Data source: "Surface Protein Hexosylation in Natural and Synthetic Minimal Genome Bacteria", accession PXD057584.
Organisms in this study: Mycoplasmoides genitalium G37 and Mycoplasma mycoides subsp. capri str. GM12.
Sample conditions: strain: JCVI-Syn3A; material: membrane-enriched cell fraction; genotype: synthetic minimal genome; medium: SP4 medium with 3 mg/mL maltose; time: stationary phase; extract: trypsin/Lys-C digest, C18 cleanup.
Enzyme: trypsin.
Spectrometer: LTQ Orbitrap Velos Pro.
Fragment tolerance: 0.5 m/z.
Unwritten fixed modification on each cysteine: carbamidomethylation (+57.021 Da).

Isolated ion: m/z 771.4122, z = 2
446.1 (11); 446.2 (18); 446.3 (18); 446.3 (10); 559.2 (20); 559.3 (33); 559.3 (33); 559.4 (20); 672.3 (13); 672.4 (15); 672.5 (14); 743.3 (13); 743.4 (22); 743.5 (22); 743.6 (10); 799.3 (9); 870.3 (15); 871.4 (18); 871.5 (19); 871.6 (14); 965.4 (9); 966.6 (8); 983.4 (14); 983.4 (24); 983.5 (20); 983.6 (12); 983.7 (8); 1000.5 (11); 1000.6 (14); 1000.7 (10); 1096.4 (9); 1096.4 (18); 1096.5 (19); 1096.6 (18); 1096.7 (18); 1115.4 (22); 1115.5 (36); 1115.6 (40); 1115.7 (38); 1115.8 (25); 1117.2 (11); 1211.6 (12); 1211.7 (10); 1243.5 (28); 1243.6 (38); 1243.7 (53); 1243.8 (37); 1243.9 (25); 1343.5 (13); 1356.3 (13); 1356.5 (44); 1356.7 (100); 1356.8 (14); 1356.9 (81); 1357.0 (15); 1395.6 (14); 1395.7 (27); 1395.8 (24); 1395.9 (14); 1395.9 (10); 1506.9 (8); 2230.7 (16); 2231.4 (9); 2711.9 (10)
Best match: GQIQDEQAILDAIK (0.99)
Theoretical neutral mass: 1540.8097 Da
Intensity explained: 32%
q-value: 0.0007
Precursor neutral mass: 1540.810 Da
Fragment ions: 446.2: y4, 559.3: y5, 672.4: y6, 743.5: y7, 871.5: y8, 1000.6: y9, 1115.6: y10, 1243.7: y11, 1356.7: y12, 799.3: b7, 870.3: b8, 983.4: b9, 1096.5: b10, 1211.6: b11, 1395.7: b13, 965.4: b9-H2O